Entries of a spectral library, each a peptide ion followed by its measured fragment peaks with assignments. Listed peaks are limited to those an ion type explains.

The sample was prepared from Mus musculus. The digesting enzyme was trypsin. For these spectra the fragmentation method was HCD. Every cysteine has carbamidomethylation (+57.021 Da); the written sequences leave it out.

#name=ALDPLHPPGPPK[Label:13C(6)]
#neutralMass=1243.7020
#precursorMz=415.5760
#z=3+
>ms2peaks
- 110.072; 54 imm H
- 135.123; 16 y1-H2O
- 153.133; 10 y1
- 157.134; 100 a2
- 183.149; 11 internal PL-CO
- 185.092; 8 internal DP-CO
- 185.129; 20 b2
- 211.144; 8 internal PL
- 213.087; 9 internal DP
- 250.186; 10 y2
- 251.150; 10 internal LH
- 326.171; 8 internal LDP
- 347.239; 9 y3
- 348.203; 12 internal PLH
- 368.216; 18 y7²⁺
- 404.260; 9 y4
- 463.230; 9 internal DPLH
- 473.285; 14 y9²⁺
- 501.313; 13 y5
- 598.366; 73 y6
- 735.426; 10 y7
Probability: 0.99

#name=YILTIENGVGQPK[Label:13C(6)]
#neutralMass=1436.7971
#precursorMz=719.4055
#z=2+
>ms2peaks
- 102.055; 8 imm E
- 135.122; 18 y1-H2O
- 136.076; 60 imm Y
- 153.133; 7 y1
- 187.144; 12 internal LT-CO
- 215.139; 16 internal LT
- 232.175; 7 y2-H2O
- 249.159; 100 a2
- 250.185; 31 y2
- 277.154; 56 b2
- 390.239; 6 b3
- 435.265; 18 y4
- 473.276; 16 b4-H2O
- 491.286; 6 b4
- 591.355; 10 y6
- 705.398; 13 y7
- 834.441; 25 y8
- 947.525; 19 y9
- 1048.571; 24 y10
- 1161.656; 25 y11
Probability: 0.99

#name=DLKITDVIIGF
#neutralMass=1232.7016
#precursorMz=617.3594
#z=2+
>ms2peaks
- 120.081; 85 imm F
- 166.086; 100 y1
- 171.112; 29 internal IG
- 185.165; 14 internal VI-CO
- 199.180; 24 internal II-CO
- 201.123; 71 a2
- 213.159; 10 internal VI
- 215.139; 9 internal IT
- 223.107; 85 y2
- 227.175; 16 internal II
- 229.118; 27 b2
- 316.149; 8 internal TDV
- 336.191; 15 y3
- 429.235; 14 internal ITDV
- 452.284; 9 b4-H2O
- 470.296; 29 b4
- 686.370; 19 b6
- 767.426; 11 b7-H2O
- 785.439; 58 b7
- 898.524; 35 b8
Probability: 0.99

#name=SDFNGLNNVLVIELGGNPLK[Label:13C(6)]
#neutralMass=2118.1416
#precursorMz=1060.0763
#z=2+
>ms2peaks
- 120.081; 100 imm F
- 135.122; 15 y1-H2O
- 143.118; 17 internal GL-CO
- 153.133; 22 y1
- 171.112; 30 internal GL
- 183.149; 16 internal PL-CO
- 211.143; 14 internal PL
- 229.092; 17 internal NN
- 243.133; 15 internal IE
- 262.118; 21 internal FN
- 319.139; 13 internal FNG
- 363.269; 57 y3
- 504.171; 17 b5-NH3
- 521.198; 22 b5
- 534.334; 16 y5
- 591.354; 58 y6
- 617.255; 14 b6-NH3
- 704.439; 41 y7
- 833.481; 47 y8
- 845.340; 16 b8-NH3
- 944.407; 14 b9-NH3
- 946.565; 64 y9
- 1045.632; 55 y10
- 1158.717; 79 y11
- 1257.787; 19 y12
- 1371.829; 13 y13
- 1485.869; 23 y14
Probability: 0.99

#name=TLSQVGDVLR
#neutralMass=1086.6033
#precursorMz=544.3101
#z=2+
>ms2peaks
- 101.071; 9 imm Q
- 175.119; 11 y1
- 187.144; 100 a2
- 198.088; 1 internal SQ-H2O
- 215.139; 20 b2
- 216.098; 18 internal SQ
- 271.177; 2 y2-NH3
- 272.124; 3 internal VGD
- 284.160; 2 b3-H2O
- 288.203; 2 y2
- 302.171; 2 b3
- 315.166; 2 internal SQV
- 387.272; 20 y3
- 412.220; 2 b4-H2O
- 502.299; 3 y4
- 559.320; 34 y5
- 658.389; 30 y6
- 768.436; 1 y7-H2O
- 769.422; 6 y7-NH3
- 786.447; 7 y7
- 855.471; 2 y8-H2O
- 856.455; 2 y8-NH3
- 873.479; 65 y8
Probability: 0.99